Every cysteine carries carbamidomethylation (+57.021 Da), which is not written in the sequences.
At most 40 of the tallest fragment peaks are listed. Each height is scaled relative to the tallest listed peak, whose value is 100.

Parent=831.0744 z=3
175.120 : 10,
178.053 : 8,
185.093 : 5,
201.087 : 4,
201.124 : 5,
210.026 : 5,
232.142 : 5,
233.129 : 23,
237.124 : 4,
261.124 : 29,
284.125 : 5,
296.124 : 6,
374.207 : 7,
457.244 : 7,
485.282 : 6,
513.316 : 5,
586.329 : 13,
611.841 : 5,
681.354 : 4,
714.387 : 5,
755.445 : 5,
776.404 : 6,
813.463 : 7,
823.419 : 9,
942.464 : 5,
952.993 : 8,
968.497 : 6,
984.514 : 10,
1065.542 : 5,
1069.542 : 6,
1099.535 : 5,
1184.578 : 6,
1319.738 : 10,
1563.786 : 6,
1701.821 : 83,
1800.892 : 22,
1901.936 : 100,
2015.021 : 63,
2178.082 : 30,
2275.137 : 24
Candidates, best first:
* DTPYITVPFRSDDNDEIAVAPR (prob. 0.99)
Modifications: none
Formula: C109H167N29O38
Share of listed intensity explained: 75%
Cleavages seen: 11 of 21
Precursor neutral mass: 2490.201 Da
Residues whose order the peaks leave open: D1-T2, P8-D12, N14-D15, E16-I17, A18-P21
Annotated peaks:
- 175.120: y1
- 201.124: int. TV
- 233.129: int. PY-CO
- 261.124: int. PY
- 296.124: b3-H2O
- 374.207: int. PYI
- 513.316: y5
- 755.445: y7
- 942.464: y17-H2O²⁺
- 984.514: y9
- 1099.535: y10
- 1701.821: y15
- 1800.892: y16
- 1901.936: y17
- 2015.021: y18
- 2178.082: y19
- 2275.137: y20

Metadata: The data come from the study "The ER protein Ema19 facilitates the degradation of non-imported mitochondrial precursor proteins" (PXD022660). Organisms in this study: Chlamydomonas reinhardtii and Saccharomyces cerevisiae. Sample conditions: material: cell lysate; medium: full medium with 2% glucose; extract: GFP-Trap co-immunoprecipitation, on-bead tryptic digest. Proteolytic enzyme: trypsin. The peptides were measured on Q Exactive HF. Peaks come from MaxQuant's processed lists, in which most multiply charged fragments are given as 1+.